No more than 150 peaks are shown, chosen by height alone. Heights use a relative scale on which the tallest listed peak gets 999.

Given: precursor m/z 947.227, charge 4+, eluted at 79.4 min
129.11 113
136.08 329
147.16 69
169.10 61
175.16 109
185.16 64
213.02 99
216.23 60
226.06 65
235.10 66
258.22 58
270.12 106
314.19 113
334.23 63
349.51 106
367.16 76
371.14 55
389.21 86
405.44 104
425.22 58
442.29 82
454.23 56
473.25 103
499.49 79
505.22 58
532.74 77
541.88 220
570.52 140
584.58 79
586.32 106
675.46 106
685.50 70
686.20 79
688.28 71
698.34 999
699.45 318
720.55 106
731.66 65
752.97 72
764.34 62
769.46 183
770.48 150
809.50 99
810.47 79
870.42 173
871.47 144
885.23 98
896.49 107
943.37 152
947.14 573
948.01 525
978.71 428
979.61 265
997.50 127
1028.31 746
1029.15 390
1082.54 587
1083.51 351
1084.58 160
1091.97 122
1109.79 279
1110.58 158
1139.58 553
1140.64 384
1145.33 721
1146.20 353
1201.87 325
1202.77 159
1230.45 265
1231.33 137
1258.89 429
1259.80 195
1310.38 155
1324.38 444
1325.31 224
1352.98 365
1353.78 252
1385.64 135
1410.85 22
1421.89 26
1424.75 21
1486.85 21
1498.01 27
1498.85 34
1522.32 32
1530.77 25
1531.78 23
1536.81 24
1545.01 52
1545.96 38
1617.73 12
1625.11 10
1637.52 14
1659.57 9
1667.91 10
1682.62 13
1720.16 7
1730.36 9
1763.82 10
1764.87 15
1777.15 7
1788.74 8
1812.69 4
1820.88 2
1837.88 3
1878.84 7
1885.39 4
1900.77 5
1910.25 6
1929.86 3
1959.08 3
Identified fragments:
mz,ion
129.11,a1
136.08,imm. Y
175.16,y1
270.12,b5++
334.23,b6++
405.44,b8++
425.22,b4-NH3
442.29,b4
473.25,y4
499.49,b10++
541.88,y10++
570.52,y11++
584.58,b12++
698.34,y6
699.45,y6 M+1
764.34,y22+++
769.46,y7
809.50,b8
870.42,y8
978.71,b19++
997.50,b10
1028.31,b20++
1082.54,y10
1083.51,y10 M+1
1109.79,b21++
1139.58,y11
1140.64,y11 M+1
1145.33,b22++
1201.87,b23++
1230.45,b24++
1258.89,b25++
1310.38,y25++
1324.38,b26++
1352.98,b27++
1545.01,b31++
Best match: RATLPQAAMGVATVERDGMVYALGGMGPDTAPQAQVR
How sure: firm
Other contenders: n/a
Mods: none
Share of listed intensity explained: 59%
Cleavages seen: 21 of 36
Protein match: Kelch domain-containing protein 8B (KLHDC8B, Q8IXV7)
Position in protein: 110-146
Protein's organism: Homo sapiens
Measured neutral mass: 3784.879 Da
Order not shown by the fragments: R1-L4, M9-G10, V11-A12, T13-E15, R16-M19, P28-D29, P32-Q33, A34-V36

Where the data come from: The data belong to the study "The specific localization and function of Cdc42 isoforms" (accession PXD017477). In terms of species, the sample is from Homo sapiens. GFP-Trap pull-down from transfected HEK cell lysates, on-bead trypsin/LysC digestion, C18 StageTip desalting; nanoLC C18 50 cm, 100 min gradient, Orbitrap Fusion with HCD and ion-trap MS/MS; Sequest HT/Proteome Discoverer search results (.msf). Sample conditions: strain: HEK; material: cell lysate; extract: GFP-Trap immunoprecipitation, on-bead trypsin/LysC digest; time: 2 days after transfection. Enzymatic digestion was performed using trypsin. Tandem mass spectra were obtained on Orbitrap Fusion by means of HCD fragmentation. The fragment scans are low resolution (about ±0.5 m/z).